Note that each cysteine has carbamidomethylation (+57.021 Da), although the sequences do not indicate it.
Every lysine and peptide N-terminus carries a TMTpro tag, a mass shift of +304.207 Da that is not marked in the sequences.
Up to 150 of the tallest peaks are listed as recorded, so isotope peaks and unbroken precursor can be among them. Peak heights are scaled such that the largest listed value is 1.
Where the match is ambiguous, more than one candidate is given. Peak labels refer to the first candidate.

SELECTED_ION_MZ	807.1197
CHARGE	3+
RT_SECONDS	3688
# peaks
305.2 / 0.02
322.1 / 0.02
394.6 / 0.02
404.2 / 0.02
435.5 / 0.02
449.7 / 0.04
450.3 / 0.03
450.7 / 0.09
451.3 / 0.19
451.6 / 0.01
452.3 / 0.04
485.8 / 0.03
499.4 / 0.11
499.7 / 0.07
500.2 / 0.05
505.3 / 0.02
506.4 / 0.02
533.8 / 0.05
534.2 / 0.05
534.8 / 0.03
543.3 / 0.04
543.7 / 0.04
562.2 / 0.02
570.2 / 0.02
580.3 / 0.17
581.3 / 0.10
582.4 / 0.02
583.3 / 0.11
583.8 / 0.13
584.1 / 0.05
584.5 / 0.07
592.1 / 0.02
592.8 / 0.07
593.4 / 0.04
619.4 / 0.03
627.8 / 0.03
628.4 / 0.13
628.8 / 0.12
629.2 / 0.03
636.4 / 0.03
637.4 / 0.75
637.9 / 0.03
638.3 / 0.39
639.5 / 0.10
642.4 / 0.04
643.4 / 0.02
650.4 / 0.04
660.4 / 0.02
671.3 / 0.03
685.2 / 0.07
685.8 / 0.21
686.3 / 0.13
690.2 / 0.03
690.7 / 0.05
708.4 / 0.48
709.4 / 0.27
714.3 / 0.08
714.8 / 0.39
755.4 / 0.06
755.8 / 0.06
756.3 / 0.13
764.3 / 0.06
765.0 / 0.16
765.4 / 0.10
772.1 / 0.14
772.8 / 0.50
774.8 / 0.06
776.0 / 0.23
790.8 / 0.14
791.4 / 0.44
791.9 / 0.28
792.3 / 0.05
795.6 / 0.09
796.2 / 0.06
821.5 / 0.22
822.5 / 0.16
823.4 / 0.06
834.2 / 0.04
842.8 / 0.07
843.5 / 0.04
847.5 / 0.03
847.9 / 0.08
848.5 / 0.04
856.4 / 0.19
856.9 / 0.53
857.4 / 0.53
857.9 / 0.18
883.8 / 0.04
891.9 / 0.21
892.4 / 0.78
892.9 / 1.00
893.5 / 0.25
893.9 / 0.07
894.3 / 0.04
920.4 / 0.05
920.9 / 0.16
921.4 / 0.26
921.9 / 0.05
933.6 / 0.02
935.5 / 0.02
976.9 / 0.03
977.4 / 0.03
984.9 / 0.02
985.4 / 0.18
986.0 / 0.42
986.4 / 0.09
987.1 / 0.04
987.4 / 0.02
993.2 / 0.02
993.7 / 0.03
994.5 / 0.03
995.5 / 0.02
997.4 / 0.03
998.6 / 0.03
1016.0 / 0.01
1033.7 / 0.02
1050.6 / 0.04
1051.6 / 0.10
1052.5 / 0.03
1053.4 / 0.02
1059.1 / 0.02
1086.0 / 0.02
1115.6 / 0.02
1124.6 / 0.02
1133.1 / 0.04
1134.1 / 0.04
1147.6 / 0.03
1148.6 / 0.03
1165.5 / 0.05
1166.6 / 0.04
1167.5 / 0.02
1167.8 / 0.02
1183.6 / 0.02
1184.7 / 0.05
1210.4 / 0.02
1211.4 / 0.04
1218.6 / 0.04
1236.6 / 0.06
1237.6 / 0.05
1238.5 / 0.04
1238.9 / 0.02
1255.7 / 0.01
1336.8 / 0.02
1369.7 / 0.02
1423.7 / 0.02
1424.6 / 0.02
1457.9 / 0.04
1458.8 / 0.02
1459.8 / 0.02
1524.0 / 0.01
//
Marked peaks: 451.3 -> y1 +K | 580.3 -> y2 +E | 637.4 -> y3 +G | 708.4 -> y4 +A | 821.5 -> y5 +L | 892.4 -> y6 +A | 1050.6 -> y8 +GT | 1165.5 -> y9 +D | 505.3 -> b2 +SI | 642.4 -> b3 +H | 499.4 -> b7²⁺ | 1183.6 -> b9 +SV | 627.8 -> b10²⁺ +A | 1369.7 -> b11 +D | 685.8 -> b11²⁺ | 856.9 -> b15²⁺ | 891.9 -> b16²⁺ +A | 920.9 -> b17²⁺ +G | 985.4 -> b18²⁺ +E | 790.8 -> b14-H2O²⁺ | 583.3 -> y9²⁺ or b9-H2O²⁺ | 643.4 -> b3 iso1 | 709.4 -> y4 iso1
Candidate sequences:
- SIHAGQVSVADGTALAGEK (prob. 0.99)
Molecular formula: C92[13C]14H177N25[15N]4O34
Calculated mass: 2418.3364 Da
Error: +0.4 ppm
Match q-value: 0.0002
From protein: Urocanate hydratase (hutU, A0A291Q9T0)
Position in protein: 493-511
Organism: Streptomyces formicae
Order not shown by the fragments: S1-I2, A4-V7, S8-V9, G12-T13

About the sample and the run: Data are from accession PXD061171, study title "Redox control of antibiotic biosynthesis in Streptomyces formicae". Species: Streptomyces formicae. Cleavage enzyme: trypsin. Peptides were fragmented with CID and the spectra were recorded on Orbitrap Eclipse. MS2 resolution: low (0.5 m/z tolerance).